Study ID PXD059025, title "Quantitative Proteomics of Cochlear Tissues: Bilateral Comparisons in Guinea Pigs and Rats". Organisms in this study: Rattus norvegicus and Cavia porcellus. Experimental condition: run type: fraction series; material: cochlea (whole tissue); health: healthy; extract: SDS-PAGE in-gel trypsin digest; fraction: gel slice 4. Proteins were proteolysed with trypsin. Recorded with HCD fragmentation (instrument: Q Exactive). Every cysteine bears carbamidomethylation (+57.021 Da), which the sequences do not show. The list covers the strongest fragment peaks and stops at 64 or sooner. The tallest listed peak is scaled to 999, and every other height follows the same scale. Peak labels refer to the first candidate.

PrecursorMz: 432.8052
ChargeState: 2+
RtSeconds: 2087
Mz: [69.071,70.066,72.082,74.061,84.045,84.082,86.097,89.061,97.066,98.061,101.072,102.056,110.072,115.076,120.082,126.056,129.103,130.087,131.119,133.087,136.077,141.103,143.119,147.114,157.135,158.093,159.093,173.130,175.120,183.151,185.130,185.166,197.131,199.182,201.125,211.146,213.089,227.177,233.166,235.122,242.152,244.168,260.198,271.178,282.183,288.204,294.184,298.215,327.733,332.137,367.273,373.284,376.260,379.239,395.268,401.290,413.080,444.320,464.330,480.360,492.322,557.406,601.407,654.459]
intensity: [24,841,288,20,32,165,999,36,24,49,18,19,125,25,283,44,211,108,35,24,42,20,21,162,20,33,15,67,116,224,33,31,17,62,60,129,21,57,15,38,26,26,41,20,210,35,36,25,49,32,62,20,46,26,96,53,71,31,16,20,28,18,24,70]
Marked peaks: 70.066 imm. P, 84.082 imm. K-NH3, 86.097 imm. L/I, 129.103 y1-H2O, 130.087 y1-NH3, 147.114 y1, 157.135 int. LA-CO, 183.151 a2, 185.130 int. LA, 199.182 int. LL-CO, 211.146 b2, 227.177 int. LL, 260.198 y2, 282.183 int. PLA, 298.215 int. LAL, 327.733 y6^2, 373.284 y3, 376.260 y7^2, 379.239 int. PPLA, 395.268 int. PLAL, 444.320 y4, 464.330 a5, 492.322 b5, 557.406 y5, 654.459 y6
Candidates:
- LPPLALLK: secure
Modifications: none; Formula: C43H77N9O9; Precursor mass error: +13.2 ppm; Intensity explained: 65%; Bonds covered: 7 of 7; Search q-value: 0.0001; Order not fixed by the main ion series: none